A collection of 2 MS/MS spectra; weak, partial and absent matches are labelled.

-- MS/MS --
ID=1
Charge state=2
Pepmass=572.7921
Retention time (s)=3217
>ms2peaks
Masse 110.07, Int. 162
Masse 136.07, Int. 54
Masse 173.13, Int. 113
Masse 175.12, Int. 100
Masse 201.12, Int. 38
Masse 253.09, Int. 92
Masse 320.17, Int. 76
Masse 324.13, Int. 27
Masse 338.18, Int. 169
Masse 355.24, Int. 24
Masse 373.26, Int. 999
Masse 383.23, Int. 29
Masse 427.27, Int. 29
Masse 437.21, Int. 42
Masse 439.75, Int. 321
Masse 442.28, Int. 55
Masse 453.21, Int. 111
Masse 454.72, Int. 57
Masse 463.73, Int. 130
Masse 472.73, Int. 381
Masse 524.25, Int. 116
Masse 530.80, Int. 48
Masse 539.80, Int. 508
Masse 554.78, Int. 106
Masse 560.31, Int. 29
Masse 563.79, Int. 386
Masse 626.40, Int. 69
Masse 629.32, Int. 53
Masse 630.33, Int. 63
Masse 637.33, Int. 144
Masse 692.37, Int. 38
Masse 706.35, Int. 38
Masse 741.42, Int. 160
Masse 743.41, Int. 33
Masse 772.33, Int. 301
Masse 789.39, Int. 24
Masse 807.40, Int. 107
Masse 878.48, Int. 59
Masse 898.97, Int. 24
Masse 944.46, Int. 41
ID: ALHDALC[Trioxidation]VVR
Chance of being right: 75%
Close rivals: ALHDAIC[Trioxidation]VVR, probability 15%
These differ only by I and L, which have the same mass.
Peak identities (first sequence):
mz,ion
175.12,y1
373.26,y3
524.25,y4
637.33,y5
437.21,b4
772.33,b7
355.24,y3-H2O
563.79,precursor-H2O^2+
253.09,HD internal
324.13,HDA internal
110.07,immonium H

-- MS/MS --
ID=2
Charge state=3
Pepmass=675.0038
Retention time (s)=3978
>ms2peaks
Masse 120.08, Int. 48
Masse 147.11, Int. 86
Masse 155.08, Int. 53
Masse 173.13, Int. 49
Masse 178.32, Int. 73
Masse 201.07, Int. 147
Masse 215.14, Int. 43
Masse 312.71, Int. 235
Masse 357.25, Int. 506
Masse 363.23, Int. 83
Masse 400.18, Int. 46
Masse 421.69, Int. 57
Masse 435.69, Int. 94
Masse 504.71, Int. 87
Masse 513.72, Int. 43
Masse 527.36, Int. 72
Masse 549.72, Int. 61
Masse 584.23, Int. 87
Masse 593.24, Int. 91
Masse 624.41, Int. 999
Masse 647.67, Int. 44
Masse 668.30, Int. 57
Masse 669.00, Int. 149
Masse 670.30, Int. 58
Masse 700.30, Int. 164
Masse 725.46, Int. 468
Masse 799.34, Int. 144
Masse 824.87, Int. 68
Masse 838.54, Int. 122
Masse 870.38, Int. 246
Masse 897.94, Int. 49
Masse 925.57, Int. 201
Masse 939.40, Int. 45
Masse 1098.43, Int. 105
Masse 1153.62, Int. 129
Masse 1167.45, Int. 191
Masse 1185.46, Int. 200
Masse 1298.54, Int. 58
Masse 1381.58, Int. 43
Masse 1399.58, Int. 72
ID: GM[Oxidation]SHLQEAC[Nethylmaleimide]SLTPGIPLK
Chance of being right: 70%
Close rivals: GMSH[Oxidation]LQEAC[Nethylmaleimide]SLTPGIPLK, probability 25%
The site of the modification is ambiguous.
Peak identities (first sequence):
mz,ion
147.11,y1
357.25,y3
527.36,y5
624.41,y6
312.71,y6^2+
725.46,y7
363.23,y7^2+
838.54,y8
925.57,y9
1153.62,y10
670.30,b6
799.34,b7
400.18,b7^2+
870.38,b8
435.69,b8^2+
1098.43,b9
549.72,b9^2+
1185.46,b10
593.24,b10^2+
1298.54,b11
700.30,b12^2+
1167.45,b10-H2O
584.23,b10-H2O^2+
1381.58,b12-H2O
669.00,precursor-H2O^3+
155.08,PG internal
215.14,LT internal

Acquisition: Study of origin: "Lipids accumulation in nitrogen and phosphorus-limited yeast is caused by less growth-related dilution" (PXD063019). Species in the dataset: Yarrowia lipolytica and Rhodotorula toruloides. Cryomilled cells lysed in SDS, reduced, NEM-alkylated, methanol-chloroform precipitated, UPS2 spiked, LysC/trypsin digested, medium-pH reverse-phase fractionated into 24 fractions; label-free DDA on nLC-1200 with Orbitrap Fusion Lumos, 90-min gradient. Recorded for this sample: strain: IFO0880; material: cells; method: label-free data-dependent acquisition, Orbitrap Fusion Lumos. The sample was digested using trypsin. These are HCD spectra.